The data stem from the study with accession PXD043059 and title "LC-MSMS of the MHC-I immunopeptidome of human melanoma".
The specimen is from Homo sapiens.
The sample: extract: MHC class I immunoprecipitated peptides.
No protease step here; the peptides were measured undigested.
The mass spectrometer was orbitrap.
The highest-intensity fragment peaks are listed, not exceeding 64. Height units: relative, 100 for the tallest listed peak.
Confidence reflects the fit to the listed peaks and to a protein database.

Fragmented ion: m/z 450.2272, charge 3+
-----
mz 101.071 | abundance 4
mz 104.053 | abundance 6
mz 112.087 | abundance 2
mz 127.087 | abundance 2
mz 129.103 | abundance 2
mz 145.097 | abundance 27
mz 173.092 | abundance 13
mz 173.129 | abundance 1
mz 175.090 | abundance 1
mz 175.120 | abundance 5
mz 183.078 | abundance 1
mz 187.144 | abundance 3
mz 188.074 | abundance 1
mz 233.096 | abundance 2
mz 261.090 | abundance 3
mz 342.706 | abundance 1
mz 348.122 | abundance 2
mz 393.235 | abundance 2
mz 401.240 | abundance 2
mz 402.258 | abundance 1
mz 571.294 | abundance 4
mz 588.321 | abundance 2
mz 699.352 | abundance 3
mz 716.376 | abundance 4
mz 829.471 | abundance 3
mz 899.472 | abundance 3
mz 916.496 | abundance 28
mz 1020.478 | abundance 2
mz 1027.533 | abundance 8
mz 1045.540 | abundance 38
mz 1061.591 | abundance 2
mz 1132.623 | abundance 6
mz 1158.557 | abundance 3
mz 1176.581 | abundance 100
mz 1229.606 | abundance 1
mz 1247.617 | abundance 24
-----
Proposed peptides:
1) TAMESIQGEARR, 99%
PTMs: none | Theoretical neutral mass: 1347.6565 Da | Intensity explained: 91% | Bond coverage: 9 of 11 | Precursor neutral mass: 1347.660 Da
Fragment assignments:
- 101.071: immonium Q
- 104.053: immonium M
- 112.087: immonium R-NH3
- 145.097: a2
- 173.092: b2
- 175.120: y1
- 233.096: ME-CO internal
- 261.090: ME internal
- 348.122: MES internal
- 402.258: y3
- 571.294: y5-NH3
- 588.321: y5
- 699.352: y6-NH3
- 716.376: y6
- 829.471: y7
- 899.472: y8-NH3
- 916.496: y8
- 1027.533: y9-H2O
- 1045.540: y9
- 1176.581: y10
- 1229.606: y11-H2O
- 1247.617: y11